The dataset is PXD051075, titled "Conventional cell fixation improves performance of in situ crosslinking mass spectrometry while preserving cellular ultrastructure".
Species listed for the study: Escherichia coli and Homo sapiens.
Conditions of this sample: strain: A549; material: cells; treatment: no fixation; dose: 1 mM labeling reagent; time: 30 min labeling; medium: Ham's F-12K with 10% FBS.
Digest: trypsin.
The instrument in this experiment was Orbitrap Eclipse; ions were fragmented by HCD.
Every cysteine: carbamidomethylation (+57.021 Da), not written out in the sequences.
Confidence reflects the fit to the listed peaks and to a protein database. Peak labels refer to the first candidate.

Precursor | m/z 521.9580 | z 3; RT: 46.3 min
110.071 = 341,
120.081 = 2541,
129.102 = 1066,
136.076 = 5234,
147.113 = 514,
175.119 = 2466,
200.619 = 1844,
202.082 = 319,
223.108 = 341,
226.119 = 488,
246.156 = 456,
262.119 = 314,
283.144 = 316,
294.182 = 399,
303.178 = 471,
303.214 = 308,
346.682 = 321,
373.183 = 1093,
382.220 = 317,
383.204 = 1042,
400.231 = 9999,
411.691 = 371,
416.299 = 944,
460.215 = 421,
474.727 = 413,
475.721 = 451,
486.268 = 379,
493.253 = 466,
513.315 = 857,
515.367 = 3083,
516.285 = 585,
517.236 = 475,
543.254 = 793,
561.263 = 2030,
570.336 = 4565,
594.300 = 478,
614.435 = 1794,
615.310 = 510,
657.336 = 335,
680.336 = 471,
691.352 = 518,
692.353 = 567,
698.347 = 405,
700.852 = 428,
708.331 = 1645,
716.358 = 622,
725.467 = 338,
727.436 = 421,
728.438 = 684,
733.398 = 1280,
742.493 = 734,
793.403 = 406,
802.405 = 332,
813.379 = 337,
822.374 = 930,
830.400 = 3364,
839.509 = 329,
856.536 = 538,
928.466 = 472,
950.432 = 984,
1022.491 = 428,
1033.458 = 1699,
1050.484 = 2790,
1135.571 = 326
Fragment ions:
y1 +R: 175.119
y2 +K: 303.214
y3 +L: 416.299
y4 +V: 515.367
y5 +V: 614.435
y6 +Q: 742.493
y7 +N: 856.536
b3 +RTN[+0.9840]: 373.183
b4 +S: 460.215
b5 +T: 561.263
b6 +F: 708.331
b7 +N: 822.374
b7^2: 411.691
b8 +Q: 950.432
b8^2: 475.721
y6-NH3: 725.467
y7-NH3: 839.509
b5-H2O: 543.254
a6: 680.336
prec-NH3^3: 516.285
immonium F: 120.081
Best hit: RTN[+0.9840]STFNQVVLKR (prob. 95%)
Chemical formula: C67H114N22O21 | Calculated monoisotopic mass: 1562.8529 Da | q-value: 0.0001 | Neutral mass: 1562.852 Da | Order not fixed by the main ion series: R1-N3